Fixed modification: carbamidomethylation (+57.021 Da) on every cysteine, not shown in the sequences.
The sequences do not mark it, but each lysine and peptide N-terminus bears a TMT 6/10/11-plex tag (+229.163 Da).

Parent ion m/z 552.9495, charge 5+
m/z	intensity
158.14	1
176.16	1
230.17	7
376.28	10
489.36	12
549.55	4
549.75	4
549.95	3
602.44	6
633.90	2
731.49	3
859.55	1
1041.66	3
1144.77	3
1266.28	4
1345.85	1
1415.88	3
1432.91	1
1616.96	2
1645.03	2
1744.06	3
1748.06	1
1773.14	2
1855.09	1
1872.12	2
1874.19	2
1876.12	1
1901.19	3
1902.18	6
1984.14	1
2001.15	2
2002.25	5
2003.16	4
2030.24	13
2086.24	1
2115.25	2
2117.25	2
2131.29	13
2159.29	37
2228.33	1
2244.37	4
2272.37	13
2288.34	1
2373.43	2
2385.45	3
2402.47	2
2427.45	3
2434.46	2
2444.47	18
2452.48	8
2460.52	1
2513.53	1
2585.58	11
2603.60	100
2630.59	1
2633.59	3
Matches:
  AKKEAAEKEQELLK (99%)
Elemental formula: C110[13C]20H223N24[15N]5O34
Calculated monoisotopic mass: 2759.7135 Da
Explained intensity: 45%
Bonds covered: 9 of 13
From protein: Guanylate-binding protein 6 (GBP6, Q6ZN66)
Protein positions: 493-506
Protein's organism: Homo sapiens
Matched peaks:
mz,ion
230.17,intact tag
376.28,y1
489.36,y2
549.55,precursor-NH3^5
549.75,precursor-NH3^5 iso1
549.95,precursor-NH3^5 iso2
602.44,y3
731.49,y4
859.55,y5
1144.77,b4
1345.85,y7
1415.88,b7
1616.96,y10
1773.14,b8
1874.19,a9
1902.18,b9
2002.25,a10
2030.24,b10
2086.24,y12-NH3
2131.29,a11
2159.29,b11
2244.37,a12
2272.37,b12
2385.45,b13
2460.52,y13

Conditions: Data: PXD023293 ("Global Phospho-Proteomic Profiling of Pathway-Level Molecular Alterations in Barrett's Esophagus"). This sample is of Homo sapiens origin. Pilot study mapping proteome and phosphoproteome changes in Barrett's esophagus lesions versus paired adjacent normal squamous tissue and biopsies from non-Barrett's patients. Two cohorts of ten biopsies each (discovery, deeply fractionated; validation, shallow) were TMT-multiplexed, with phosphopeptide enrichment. Sample conditions: material: esophageal biopsy; multiplexed: Barrett's esophagus, paired adjacent normal and non-Barrett's control biopsies. Peptides were produced with trypsin as the protease. Instrument used: Q Exactive HF-X. Note that fragments of known charge are reported as if singly charged.